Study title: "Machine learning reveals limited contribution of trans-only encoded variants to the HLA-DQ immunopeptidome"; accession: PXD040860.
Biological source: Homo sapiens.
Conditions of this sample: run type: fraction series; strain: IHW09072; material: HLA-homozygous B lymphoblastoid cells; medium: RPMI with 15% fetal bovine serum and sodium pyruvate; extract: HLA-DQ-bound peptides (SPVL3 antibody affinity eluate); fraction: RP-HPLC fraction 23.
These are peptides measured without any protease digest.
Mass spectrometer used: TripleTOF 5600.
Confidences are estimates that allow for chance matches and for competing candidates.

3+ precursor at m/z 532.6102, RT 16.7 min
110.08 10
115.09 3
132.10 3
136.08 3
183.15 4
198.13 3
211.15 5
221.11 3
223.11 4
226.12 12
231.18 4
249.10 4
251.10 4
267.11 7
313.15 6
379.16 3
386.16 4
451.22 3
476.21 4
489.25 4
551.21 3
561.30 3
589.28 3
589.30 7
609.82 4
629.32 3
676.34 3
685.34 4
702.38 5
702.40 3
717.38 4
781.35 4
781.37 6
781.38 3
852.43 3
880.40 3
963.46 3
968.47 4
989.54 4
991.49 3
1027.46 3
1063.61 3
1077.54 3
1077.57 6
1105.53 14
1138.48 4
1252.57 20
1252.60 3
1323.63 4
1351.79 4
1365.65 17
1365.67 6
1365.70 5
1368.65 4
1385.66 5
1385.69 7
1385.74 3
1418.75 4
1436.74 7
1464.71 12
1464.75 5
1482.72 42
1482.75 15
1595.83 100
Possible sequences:
- LPQSYLIHEHM(+15.99)VI (confidence 99%)
Elemental formula: C73H114N18O20S
Theoretical neutral mass: 1594.8177 Da
Precursor error: -5.6 ppm
Matched peaks:
- 1595.83: p
- 1482.75: y12
- 1436.74: a12
- 589.30: b5
- 1385.69: y11
- 1365.67: b11
- 781.37: y6
- 1464.75: b12
- 702.38: b6
- 211.15: b2
- 1368.65: y11-NH3
- 1418.75: y12-CH4SO
- 609.82: b10++
- 989.54: y8-H2O
- 183.15: a2
- 685.34: b6-NH3
- 717.38: y6-CH4SO
- 629.32: y10++
- 132.10: y1
- 136.08: immonium Y